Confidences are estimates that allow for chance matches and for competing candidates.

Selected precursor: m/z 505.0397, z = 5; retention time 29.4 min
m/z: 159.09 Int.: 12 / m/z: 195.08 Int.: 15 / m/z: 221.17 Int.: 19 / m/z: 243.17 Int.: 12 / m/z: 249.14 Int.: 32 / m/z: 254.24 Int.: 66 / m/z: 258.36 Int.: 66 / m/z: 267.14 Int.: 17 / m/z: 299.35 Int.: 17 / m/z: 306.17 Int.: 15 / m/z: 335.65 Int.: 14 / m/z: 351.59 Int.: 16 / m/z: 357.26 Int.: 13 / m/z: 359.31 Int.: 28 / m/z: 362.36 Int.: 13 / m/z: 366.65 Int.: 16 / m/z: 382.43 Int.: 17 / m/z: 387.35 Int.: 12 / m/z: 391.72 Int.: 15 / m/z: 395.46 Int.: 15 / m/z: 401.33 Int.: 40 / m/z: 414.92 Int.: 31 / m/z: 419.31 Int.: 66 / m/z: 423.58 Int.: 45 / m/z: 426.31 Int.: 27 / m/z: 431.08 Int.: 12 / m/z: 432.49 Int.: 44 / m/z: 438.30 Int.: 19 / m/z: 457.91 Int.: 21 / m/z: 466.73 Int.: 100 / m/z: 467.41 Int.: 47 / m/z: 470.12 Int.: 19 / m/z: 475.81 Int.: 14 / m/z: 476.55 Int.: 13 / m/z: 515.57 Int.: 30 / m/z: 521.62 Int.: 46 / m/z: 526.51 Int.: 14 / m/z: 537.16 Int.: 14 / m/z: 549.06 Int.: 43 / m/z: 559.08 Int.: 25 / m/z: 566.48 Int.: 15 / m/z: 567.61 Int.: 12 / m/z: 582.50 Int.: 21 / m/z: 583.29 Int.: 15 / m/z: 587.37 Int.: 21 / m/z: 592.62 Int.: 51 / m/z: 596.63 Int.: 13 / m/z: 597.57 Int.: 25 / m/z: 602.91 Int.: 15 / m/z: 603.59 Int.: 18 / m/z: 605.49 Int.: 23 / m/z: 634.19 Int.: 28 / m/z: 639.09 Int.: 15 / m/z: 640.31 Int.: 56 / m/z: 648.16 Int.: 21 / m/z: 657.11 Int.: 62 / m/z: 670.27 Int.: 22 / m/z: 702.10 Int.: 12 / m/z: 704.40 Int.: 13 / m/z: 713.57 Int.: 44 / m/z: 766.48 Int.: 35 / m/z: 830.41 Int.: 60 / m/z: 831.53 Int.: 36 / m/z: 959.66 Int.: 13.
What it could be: {"RPFWQDEHIEGGHSNTDRPSR": "firm"}
Modified residues: none
Formula: C107H157N37O35
Theoretical neutral mass: 2520.1643 Da
Precursor error: -0.9 ppm
Intensity explained: 34%
Backbone bonds with an ion: 10 of 20
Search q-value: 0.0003
Protein match: Amine oxidase (IL4I1, A0A8D0TQD1)
Position in protein: 370-390
Order taken from the database: R1-P2, Q5-D6, G11-D17, P19-R21
Fragment assignments: W immonium = 159.09, b2 = 254.24, y4^2 = 258.36, y3 = 359.31, b3 = 401.33, y14^3 = 521.62, b8^2 = 549.06, b4 = 587.37, y11^2 = 592.62, b9^2 = 605.49, y12^2 = 657.11, y13^2 = 713.57, b6 = 830.41, b6 isotope = 831.53

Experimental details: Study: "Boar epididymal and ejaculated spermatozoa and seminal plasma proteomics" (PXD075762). Sample: Sus scrofa domesticus. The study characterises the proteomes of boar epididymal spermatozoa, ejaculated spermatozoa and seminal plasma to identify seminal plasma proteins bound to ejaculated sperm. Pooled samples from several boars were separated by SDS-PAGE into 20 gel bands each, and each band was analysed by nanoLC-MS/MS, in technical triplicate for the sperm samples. Experimental condition: strain: Pietrain; material: epididymal spermatozoa; health: mature fertile; fraction: gel band 18; extract: SDS extraction, SDS-PAGE in-gel tryptic digest. Cleavage enzyme: trypsin. MS instrument: LTQ Orbitrap Velos | fragmentation: CID. Fragment m/z values are accurate only to about 0.5.